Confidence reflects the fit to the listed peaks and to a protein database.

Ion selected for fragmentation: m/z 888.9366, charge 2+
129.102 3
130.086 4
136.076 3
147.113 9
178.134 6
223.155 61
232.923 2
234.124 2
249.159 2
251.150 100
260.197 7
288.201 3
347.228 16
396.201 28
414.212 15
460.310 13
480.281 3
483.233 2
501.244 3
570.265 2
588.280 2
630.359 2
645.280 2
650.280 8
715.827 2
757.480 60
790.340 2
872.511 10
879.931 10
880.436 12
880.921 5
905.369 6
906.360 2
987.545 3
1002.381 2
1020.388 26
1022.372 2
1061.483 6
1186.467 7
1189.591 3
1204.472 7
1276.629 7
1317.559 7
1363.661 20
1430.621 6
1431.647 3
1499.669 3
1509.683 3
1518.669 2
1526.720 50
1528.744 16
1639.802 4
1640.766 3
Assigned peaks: 147.11 y1+, 260.20 y2+, 347.23 y3+, 460.31 y4+, 757.48 y7+, 872.51 y8+, 987.55 y9+, 1189.59 y11+, 1276.63 y12+, 1363.66 y13+, 1526.72 y14+, 1639.80 y15+, 251.15 b2+, 414.21 b3+, 501.24 b4+, 588.28 b5+, 790.34 b7+, 905.37 b8+, 1020.39 b9+, 1204.47 b11+, 1317.56 b12+, 715.83 b13++, 129.10 y1-H2O+, 130.09 y1-NH3+, 1509.68 y14-NH3+, 396.20 b3-H2O+, 483.23 b4-H2O+, 570.27 b5-H2O+, 1002.38 b9-H2O+, 1186.47 b11-H2O+, 650.28 b12-H2O++, 1499.67 b14-H2O+, 223.16 a2+, 879.93 precursor-H2O++, 136.08 imm. Y, 880.44 precursor-H2O++ isotope
Top candidate: HLYSSSDDDPSILSIK
Probability: 99%
Molecular formula: C77H121N19O29; Error: +0.5 ppm; Protein: Vitellogenin domain-containing protein (NEZAVI_LOCUS15020, A0A9P0HSY0); Location: 114-129; Organism: Nezara viridula

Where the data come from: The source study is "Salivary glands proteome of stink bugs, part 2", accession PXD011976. The sample was obtained from Nezara viridula. The sample: material: salivary glands; sex and stage: mature female; extract: soluble protein extract, trypsin digest. Protease for the digest: trypsin. The mass spectrometer used for acquisition was Q Exactive Plus.